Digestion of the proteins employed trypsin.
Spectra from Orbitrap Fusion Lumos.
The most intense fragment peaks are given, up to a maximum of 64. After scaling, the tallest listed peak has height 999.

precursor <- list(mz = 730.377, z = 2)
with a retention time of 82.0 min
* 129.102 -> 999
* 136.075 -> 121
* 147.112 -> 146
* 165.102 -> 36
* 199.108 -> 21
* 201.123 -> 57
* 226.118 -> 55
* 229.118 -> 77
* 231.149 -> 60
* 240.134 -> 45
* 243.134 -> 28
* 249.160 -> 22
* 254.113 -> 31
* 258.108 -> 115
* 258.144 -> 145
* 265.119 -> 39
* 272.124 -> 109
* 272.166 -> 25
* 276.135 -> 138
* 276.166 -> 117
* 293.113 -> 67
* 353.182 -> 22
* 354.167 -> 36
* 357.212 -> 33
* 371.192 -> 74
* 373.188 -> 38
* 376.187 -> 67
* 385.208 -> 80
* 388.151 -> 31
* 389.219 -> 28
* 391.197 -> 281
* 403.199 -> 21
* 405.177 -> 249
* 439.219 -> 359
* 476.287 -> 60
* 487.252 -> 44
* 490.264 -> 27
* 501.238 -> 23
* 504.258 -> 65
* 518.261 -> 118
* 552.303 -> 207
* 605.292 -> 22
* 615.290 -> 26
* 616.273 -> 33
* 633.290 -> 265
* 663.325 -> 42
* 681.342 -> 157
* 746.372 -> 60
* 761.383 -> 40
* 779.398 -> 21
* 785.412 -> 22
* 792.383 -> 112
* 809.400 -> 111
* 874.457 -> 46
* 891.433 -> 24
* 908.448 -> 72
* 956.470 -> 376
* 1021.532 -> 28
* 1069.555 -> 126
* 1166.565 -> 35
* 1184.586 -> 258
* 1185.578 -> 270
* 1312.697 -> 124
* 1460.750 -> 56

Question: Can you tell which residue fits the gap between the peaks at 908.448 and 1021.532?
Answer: The difference is 113.084, which corresponds to leucine or isoleucine (L/I), residue mass 113.084.

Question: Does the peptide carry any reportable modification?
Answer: No, none.

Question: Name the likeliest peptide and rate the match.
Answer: FKDIFQEIYEK (near certain)

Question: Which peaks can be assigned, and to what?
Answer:
y1-18: 129.102
y7: 956.470
y3: 439.219
b3: 391.197
b9: 1184.586
internal-FQE: 405.177
y4: 552.303
y5: 681.342
y1: 147.112
y2-18: 258.144
internal-FQ: 276.135
y8: 1069.555
immonium Y: 136.075
internal-IFQE: 518.261
b2: 276.166
internal-QE: 258.108
y6-17: 792.383
y6: 809.400
internal-DI: 229.118
internal-QEI: 371.192
b7: 908.448
internal-YE: 293.113
internal-DIF: 376.187
internal-DI-28: 201.123
b4-17: 487.252
y5-18: 663.325
internal-YE-28: 265.119
b3-18: 373.188
internal-KDI: 357.212
internal-IFQ: 389.219
internal-EI: 243.134
b8: 1021.532
internal-QEI-18: 353.182
b6: 779.398

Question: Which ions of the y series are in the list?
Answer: y1, y3, y4, y5, y6, y7 and y8.

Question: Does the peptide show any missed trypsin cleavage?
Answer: 1, after K2.